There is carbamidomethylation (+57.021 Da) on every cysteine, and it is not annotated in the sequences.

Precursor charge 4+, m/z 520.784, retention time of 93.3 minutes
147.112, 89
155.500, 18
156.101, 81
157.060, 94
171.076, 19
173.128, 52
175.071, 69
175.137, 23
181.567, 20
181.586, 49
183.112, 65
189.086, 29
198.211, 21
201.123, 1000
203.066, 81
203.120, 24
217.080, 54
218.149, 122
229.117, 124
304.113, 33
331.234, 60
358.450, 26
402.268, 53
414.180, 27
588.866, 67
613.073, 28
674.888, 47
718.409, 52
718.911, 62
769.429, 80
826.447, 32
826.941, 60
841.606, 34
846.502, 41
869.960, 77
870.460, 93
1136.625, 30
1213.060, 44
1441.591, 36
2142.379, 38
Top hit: DIISDTSGDFRKLMVALAK [99%]
Elemental formula: C91H154N24O29S
Theoretical neutral mass: 2079.1034 Da
Backbone bonds with an ion: 10 of 18
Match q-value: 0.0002
Taxon: Mus musculus
Residues whose order the peaks leave open: D1-I2, D5-T6, G8-D9, F10-V15
Annotation:
147.11,y1
171.08,internal TS-H2O
175.07,internal SD-CO
189.09,internal TS
201.12,a2
203.07,internal SD
217.08,internal DT
218.15,y2
229.12,b2
304.11,internal SDT
331.23,y3
402.27,y4
588.87,y10++
674.89,y12++
718.41,y13++
718.91,y13++ 13C
826.45,y15++
826.94,y15++ 13C
869.96,y16++
870.46,y16++ 13C

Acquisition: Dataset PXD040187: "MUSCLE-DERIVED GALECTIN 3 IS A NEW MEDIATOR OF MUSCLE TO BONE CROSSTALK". organism=Mus musculus. The study asks whether galectin-3 released by differentiating or mechanically strained muscle cells acts as a myokine that impairs osteoblast differentiation. Proteomics covered secretomes of differentiating C2C12 myoblasts and lysates of MC-3T3 osteoblast progenitors differentiated for 0 or 3 days with or without recombinant galectin-3. The proteins had been digested by trypsin. The instrument used was Q Exactive.